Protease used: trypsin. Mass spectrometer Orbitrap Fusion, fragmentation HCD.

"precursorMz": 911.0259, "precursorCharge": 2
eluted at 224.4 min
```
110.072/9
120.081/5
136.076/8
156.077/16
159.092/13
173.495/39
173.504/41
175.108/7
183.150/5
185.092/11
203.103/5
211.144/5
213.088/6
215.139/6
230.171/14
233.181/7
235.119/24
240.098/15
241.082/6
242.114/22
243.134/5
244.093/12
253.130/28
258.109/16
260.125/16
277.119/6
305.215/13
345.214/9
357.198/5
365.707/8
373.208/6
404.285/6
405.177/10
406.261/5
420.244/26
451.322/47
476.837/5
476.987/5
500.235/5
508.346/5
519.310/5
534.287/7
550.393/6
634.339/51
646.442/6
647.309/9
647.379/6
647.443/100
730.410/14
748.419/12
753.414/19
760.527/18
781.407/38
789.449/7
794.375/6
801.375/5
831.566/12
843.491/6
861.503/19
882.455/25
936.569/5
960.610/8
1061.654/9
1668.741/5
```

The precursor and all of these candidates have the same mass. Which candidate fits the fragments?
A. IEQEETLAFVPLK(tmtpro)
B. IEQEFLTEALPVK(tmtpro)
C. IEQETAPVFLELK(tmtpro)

Candidate B, IEQEFLTEALPVK(tmtpro). b and y ions with a match: 4 for A, 10 for B and 3 for C.

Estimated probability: 0.99
Peak assignments: 451.32 [y(1)], 550.39 [y(2)], 647.44 [y(3)], 760.53 [y(4)], 831.57 [y(5)], 960.61 [y(6)], 1061.65 [y(7)], 243.13 [b(2)], 500.24 [b(4)], 647.31 [b(5)], 215.14 [a(2)], 405.18 [QEF internal], 120.08 [F immonium], 305.22 [whole tag]